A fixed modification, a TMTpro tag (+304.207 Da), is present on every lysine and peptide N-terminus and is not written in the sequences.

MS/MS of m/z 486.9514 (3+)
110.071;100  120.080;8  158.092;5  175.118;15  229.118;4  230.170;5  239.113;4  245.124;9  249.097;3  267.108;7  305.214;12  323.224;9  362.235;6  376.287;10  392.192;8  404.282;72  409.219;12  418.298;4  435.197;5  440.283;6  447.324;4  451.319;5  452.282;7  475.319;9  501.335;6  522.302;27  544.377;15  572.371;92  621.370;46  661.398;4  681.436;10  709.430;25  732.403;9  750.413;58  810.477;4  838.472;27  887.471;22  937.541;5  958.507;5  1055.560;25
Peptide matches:
1) VPAHEVLFSR - near certain
PTMs: only the fixed ones | Chemical formula: C61[13C]7H108N16[15N]2O17 | Monoisotopic mass: 1457.8315 Da | Backbone bonds with an ion: 8 of 9 | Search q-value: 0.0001 | Species: Mus musculus | Residues the ladder does not order: F8-S9
Annotated peaks: 110.071 H immonium | 572.371 b3 | 404.282 b1 | 750.413 y6 | 621.370 y5 | 522.302 y4 | 838.472 b5 | 709.430 b4 | 1055.560 y9 | 887.471 y7 | 544.377 a3 | 175.118 y1 | 409.219 y3 | 305.214 cleaved tag | 376.287 a1 | 681.436 a4 | 245.124 y2-NH3 | 732.403 y6-H2O | 120.080 F immonium | 392.192 y3-NH3 | 267.108 int HE | 501.335 b2 | 937.541 b6 | 435.197 int PAHE | 158.092 y1-NH3 | 958.507 y8 | 810.477 a5 | 229.118 int EV | 239.113 int HE-CO | 249.097 int HE-H2O

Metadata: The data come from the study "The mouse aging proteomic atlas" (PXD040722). Sample organism: Mus musculus. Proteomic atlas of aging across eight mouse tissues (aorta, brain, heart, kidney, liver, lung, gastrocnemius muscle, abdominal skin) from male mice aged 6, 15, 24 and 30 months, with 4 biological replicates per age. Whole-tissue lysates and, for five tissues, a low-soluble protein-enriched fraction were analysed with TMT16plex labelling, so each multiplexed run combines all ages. The sample: strain: C57BL/6J; genotype: wild type; mixed in run: ages 6, 15, 24 and 30 months. The proteins were cleaved with trypsin. Spectra from Orbitrap Fusion Lumos.